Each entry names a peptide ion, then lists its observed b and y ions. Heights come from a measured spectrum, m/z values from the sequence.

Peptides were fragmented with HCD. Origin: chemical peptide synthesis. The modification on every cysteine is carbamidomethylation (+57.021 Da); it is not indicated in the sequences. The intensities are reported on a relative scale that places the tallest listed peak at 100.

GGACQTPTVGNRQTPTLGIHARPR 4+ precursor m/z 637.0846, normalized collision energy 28
657.705|100.0 <y18+++>
691.387|67.4 <y19+++>
734.073|61.9 <y20+++>
787.417|21.8 <y21+++>
558.648|8.4 <y15+++>
346.118|6.9 <b4+>
186.087|6.0 <b3+>
575.224|5.1 <b6+>
763.362|4.2 <b15++>
559.333|4.0 <y10++>
474.177|2.9 <b5+>
591.671|2.5 <y16+++>
175.119|1.4 <y1+>
115.050|1.0 <b2+>

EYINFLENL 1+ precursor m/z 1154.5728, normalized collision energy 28
667.309|100.0 <b5+>
780.393|34.6 <b6+>
293.113|33.3 <b2+>
520.240|31.2 <b4+>
406.197|21.1 <b3+>
909.435|20.7 <b7+>
488.271|13.7 <y4+>
246.145|12.8 <y2+>
635.340|11.6 <y5+>
749.383|6.7 <y6+>
1023.478|6.6 <b8+>
132.102|1.8 <y1+>

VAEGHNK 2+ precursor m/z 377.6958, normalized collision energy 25
655.316|100.0 <y6+>
584.279|69.4 <y5+>
171.113|45.0 <b2+>
328.162|25.2 <y6++>
455.236|24.4 <y4+>
261.156|9.2 <y2+>
147.113|8.7 <y1+>
398.215|6.7 <y3+>
292.643|3.0 <y5++>
494.236|2.4 <b5+>

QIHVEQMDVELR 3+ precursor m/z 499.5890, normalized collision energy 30
631.341|100.0 <y5+>
516.314|60.7 <y4+>
417.246|54.5 <y3+>
288.203|42.2 <y2+>
762.381|31.4 <y6+>
735.378|27.8 <b6+>
607.320|25.0 <b5+>
175.119|16.7 <y1+>
379.209|11.5 <b3+>
368.193|8.6 <b6++>
478.277|6.8 <b4+>
981.446|5.6 <b8+>
890.440|5.1 <y7+>
304.164|3.7 <b5++>
258.661|3.7 <y4++>
1019.483|3.2 <y8+>
628.309|3.1 <y10++>
491.227|2.4 <b8++>
866.419|1.9 <b7+>
381.694|1.7 <y6++>
605.282|1.5 <b10++>
1118.551|1.2 <y9+>
242.150|0.6 <b2+>
684.851|0.6 <y11++>
316.174|0.5 <y5++>

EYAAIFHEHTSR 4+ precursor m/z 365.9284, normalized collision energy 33
383.683|100.0 <y6++>
629.300|80.8 <y5+>
457.217|65.5 <y7++>
500.258|57.2 <y4+>
175.119|28.4 <y1+>
766.359|27.9 <y6+>
363.199|22.4 <y3+>
513.759|17.2 <y8++>
549.278|12.0 <y9++>
262.151|11.8 <y2+>
913.427|11.5 <y7+>
342.842|3.1 <y8+++>
305.147|2.3 <y7+++>
250.632|1.9 <y4++>
584.797|1.7 <y10++>
366.521|1.6 <y9+++>
293.113|1.5 <b2+>
364.150|1.5 <b3+>
315.154|1.4 <y5++>

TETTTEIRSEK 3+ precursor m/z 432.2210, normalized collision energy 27
532.783|100.0 <y9++>
231.098|26.3 <b2+>
482.259|22.6 <y8++>
862.463|20.5 <y7+>
431.735|15.8 <y7++>
597.304|13.8 <y10++>
761.415|7.9 <y6+>
316.690|7.0 <y5++>
632.373|6.7 <y5+>
147.113|3.9 <y1+>
519.289|3.2 <y4+>
963.511|2.6 <y8+>
332.145|1.8 <b3+>
381.211|1.5 <y6++>
363.187|1.2 <y3+>
574.775|1.1 <b10++>
433.193|0.9 <b4+>